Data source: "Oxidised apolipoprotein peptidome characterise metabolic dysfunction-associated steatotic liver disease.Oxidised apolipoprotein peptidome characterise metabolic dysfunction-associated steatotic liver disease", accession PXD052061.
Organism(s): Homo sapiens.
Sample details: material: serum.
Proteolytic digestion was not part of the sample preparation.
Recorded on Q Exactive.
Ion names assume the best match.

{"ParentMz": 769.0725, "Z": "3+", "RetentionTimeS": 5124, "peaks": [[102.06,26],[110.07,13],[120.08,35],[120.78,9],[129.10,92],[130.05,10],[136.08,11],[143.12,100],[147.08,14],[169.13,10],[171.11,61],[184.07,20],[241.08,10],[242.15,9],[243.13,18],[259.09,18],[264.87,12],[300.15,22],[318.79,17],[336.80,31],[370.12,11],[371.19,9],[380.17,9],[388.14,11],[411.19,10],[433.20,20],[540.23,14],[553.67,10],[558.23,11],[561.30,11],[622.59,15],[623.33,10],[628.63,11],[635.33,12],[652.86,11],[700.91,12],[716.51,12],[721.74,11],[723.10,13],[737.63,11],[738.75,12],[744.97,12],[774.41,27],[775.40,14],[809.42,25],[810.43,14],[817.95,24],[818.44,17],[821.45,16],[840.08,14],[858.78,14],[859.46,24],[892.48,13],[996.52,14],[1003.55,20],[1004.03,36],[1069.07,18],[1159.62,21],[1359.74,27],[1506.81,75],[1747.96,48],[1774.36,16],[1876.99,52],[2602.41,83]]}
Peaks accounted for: 102.06 -> immonium E | 120.08 -> immonium F | 143.12 -> a2 | 171.11 -> b2 | 241.08 -> int(EE-H2O) | 242.15 -> int(LQ) | 243.13 -> int(LE) | 259.09 -> int(EE) | 300.15 -> b3 | 371.19 -> int(ELQ) | 411.19 -> b4-H2O | 433.20 -> y5 | 540.23 -> b5-H2O | 558.23 -> b5 | 561.30 -> y6 | 774.41 -> y8 | 809.42 -> y16-NH3++ | 817.95 -> y16++ | 1003.55 -> y19++ | 1159.62 -> y12 | 1359.74 -> y14 | 1506.81 -> y15 | 1747.96 -> y17 | 1876.99 -> y18
Likeliest peptide: GLEEELQFSLGSKINVKVGGNS, confident
Elemental formula: C100H165N27O35
Error: -0.2 ppm
Share of listed intensity explained: 49%
Order taken from the database: G1-L2, S9-L10, G11-I14, N15-V16, V18-S22